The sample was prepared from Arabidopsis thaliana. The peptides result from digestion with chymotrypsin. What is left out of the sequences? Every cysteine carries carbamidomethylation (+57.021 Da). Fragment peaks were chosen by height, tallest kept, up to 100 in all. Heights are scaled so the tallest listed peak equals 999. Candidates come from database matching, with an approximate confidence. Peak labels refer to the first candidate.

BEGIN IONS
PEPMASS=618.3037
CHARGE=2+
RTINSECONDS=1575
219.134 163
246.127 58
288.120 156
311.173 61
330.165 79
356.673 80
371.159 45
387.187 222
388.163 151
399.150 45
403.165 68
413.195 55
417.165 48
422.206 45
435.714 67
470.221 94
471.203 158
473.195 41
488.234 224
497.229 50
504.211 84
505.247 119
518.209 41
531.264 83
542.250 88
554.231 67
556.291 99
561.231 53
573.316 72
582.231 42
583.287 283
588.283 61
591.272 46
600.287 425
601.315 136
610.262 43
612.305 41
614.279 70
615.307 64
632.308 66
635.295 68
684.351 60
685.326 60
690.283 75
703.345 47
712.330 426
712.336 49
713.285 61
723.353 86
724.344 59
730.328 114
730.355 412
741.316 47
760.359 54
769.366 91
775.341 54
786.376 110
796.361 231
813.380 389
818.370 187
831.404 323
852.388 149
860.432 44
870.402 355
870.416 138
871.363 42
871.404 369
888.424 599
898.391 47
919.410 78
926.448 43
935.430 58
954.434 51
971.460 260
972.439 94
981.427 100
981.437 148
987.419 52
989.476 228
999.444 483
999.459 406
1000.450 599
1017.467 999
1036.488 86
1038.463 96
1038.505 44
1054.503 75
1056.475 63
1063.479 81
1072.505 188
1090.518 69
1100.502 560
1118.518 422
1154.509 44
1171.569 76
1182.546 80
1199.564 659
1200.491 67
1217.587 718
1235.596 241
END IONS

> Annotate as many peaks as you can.
219.134 (y2+), 288.120 (internal-ETG), 311.173 (b3-NH3+), 330.165 (y3-H2O+), 356.673 (b6-H2O++), 387.187 (y4-H2O+), 403.165 (internal-CLE), 417.165 (internal-ETGE), 435.714 (b8-H2O++), 470.221 (b4-H2O+), 471.203 (b4-NH3+), 488.234 (b4+), 504.211 (internal-CLET), 573.316 (a5+), 601.315 (b5+), 635.295 (y6+), 730.355 (b6+), 831.404 (b7+), 860.432 (a8+), 870.416 (b8-H2O+), 871.404 (b8-NH3+), 888.424 (b8+), 989.476 (a9+), 999.459 (b9-H2O+), 1000.450 (b9-NH3+), 1017.467 (b9+), 1090.518 (y10-NH3+), 1100.502 (b10-H2O+), 1118.518 (b10+), 1235.596 (precursor+)

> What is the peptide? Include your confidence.
1. QAKCLETGETV (99%)

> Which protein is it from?
Shaggy-related protein kinase epsilon (ASK5, Q8VZD5), residues 90 to 100 (other genes whose proteins hold it: 11).

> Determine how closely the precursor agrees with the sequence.
The mass error is +5.3 ppm, as the calculated m/z is 618.3005.

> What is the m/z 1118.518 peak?
What appears at m/z 1118.518 is b10+, namely the first 10 residues (QAKCLETGET), charge 1+.

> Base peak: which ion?
m/z 1017.467 corresponds to b9+, i.e. the first 9 residues (QAKCLETGE), charge 1+.